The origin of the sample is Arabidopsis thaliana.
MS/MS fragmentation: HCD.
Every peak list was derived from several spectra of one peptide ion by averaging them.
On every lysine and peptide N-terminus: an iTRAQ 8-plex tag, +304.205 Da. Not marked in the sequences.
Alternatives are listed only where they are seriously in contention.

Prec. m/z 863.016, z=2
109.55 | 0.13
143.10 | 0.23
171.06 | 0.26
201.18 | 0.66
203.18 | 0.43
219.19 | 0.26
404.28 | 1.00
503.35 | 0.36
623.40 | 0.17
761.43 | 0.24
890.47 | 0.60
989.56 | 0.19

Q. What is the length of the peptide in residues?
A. Number of residues: 10.

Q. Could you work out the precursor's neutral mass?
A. Mass (neutral) 1724.017 Da, computed as (m/z − 1.00728) × 2.

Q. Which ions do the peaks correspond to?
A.
y3 +ATK: 623.40
b1 +V: 404.28
b2 +V: 503.35
b4 +EE: 761.43
b5 +E: 890.47
b6 +V: 989.56

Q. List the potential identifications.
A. VVEEEVIATK
ID confidence: confident

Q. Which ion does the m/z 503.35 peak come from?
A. The ion at m/z 503.35 is b2, corresponding to the first 2 residues (VV), charge 1+.